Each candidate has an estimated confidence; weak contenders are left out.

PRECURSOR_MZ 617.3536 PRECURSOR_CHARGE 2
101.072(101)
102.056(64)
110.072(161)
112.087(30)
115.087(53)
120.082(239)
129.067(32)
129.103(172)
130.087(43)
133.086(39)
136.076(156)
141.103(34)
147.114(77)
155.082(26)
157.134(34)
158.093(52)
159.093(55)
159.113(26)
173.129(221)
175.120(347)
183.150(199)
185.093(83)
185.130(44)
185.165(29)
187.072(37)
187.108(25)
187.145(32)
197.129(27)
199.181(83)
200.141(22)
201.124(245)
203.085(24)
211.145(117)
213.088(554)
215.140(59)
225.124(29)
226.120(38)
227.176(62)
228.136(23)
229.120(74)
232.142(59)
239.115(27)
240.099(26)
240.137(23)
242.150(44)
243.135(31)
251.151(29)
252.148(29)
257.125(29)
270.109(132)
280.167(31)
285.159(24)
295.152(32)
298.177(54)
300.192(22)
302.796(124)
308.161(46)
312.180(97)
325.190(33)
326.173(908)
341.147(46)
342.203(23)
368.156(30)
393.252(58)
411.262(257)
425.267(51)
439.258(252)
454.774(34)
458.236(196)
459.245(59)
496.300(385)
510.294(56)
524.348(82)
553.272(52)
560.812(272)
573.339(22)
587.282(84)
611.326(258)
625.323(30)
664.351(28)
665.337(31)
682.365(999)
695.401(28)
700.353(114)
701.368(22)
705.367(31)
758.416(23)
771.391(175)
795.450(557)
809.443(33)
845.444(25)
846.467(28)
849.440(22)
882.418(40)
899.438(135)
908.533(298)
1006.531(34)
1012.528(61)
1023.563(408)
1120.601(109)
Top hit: LPDLIADALHR
Match confidence: 99%
Modified residues: none
Calculated mass: 1232.6877 Da
Mass error: +4.0 ppm
Explained intensity: 67%
Bonds covered: 10 of 10
Fragment assignments:
- y1 +R, 175.120
- y2 +H, 312.180
- y3 +L, 425.267
- y4 +A, 496.300
- y5 +D, 611.326
- y6 +A, 682.365
- y7 +I, 795.450
- y8 +L, 908.533
- y8++, 454.774
- y9 +D, 1023.563
- y10 +P, 1120.601
- y10++, 560.812
- b2 +LP, 211.145
- b3 +D, 326.173
- b4 +L, 439.258
- b8, 809.443
- y1-NH3, 158.093
- y2-NH3, 295.152
- y6-H2O, 664.351
- y6-NH3, 665.337
- y9-NH3, 1006.531
- b3-H2O, 308.161
- a2, 183.150
- a3, 298.177
- a4, 411.262
- int. IA-CO, 157.134
- int. PD-CO, 185.093
- int. IA, 185.130
- int. AD, 187.072
- int. LI-CO, 199.181
- int. DL-CO, 201.124
- int. PD, 213.088
- int. LI, 227.176
- int. DL, 229.120
- int. LH, 251.151
- int. DLI, 342.203
- int. PDLIA, 510.294
- int. PDLIAD, 625.323
- H immonium, 110.072
- R-NH3 immonium, 112.087

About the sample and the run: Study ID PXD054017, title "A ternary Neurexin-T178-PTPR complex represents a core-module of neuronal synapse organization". The study's record names Mus musculus and Rattus norvegicus. The digestion used trypsin. The spectra were recorded with HCD fragmentation.